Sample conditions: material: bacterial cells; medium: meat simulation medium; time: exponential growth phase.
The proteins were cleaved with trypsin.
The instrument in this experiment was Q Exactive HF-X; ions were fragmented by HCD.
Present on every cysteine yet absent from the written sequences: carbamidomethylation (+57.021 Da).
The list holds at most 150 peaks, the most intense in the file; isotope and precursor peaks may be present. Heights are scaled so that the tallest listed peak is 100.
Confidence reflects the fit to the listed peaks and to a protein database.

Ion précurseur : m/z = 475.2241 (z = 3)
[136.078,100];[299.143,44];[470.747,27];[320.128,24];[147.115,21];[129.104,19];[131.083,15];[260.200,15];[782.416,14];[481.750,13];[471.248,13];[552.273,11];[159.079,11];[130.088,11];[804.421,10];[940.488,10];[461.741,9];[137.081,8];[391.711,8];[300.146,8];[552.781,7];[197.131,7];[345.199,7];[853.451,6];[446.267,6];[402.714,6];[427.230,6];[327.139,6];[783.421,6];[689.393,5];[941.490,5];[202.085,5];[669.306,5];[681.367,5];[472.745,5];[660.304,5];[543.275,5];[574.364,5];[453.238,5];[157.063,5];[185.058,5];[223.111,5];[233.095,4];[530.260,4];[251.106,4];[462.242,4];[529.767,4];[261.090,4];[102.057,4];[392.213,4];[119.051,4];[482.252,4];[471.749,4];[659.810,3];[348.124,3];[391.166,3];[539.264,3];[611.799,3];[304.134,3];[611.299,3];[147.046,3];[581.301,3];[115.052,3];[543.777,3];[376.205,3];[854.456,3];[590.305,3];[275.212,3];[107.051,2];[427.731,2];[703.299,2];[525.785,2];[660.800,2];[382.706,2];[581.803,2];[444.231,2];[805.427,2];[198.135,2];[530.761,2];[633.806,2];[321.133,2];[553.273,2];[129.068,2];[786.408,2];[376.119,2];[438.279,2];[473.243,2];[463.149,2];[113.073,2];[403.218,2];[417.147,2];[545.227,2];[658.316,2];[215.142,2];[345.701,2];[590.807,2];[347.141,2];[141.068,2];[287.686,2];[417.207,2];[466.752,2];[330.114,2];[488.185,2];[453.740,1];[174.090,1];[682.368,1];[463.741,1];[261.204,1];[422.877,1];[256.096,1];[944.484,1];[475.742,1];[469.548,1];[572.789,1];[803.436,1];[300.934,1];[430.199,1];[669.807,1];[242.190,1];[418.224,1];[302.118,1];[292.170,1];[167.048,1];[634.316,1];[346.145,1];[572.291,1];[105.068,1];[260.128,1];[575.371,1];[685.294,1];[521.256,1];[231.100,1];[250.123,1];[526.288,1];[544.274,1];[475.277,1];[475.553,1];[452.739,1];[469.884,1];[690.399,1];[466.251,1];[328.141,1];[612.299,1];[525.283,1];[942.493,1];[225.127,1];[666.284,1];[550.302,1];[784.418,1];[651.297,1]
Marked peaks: 102.057 immonium E, 129.104 y1-H2O, 130.088 y1-NH3, 136.078 immonium Y, 137.081 immonium Y iso1, 147.115 y1, 174.090 a2, 185.058 b2-NH3, 202.085 b2, 242.190 y2-H2O, 256.096 int(GTN[Ammonia-loss]), 260.200 y2, 261.204 y2 iso1, 287.686 y5^2, 345.199 y6^2, 345.701 y6^2 iso1, 347.141 b3-H2O, 348.124 b3-NH3, 430.199 int(DKGE), 444.231 y8^2, 446.267 y4, 463.149 b4-NH3, 463.741 y9-H2O^2, 469.548 parent-NH3^3, 469.884 parent-NH3^3 iso1, 472.745 y9^2, 473.243 y9^2 iso1, 521.256 y10-H2O^2, 530.260 y10^2, 530.761 y10^2 iso1, 574.364 y5, 575.371 y5 iso1, 659.810 y12-H2O^2, 660.304 y12-NH3^2, 660.800 y12-NH3^2 iso1, 689.393 y6, 690.399 y6 iso1, 786.408 y7, 944.484 y9
Peptide: SNYDGTN[Ammonia-loss]DKGEIK
Certainty: more likely than not, 65%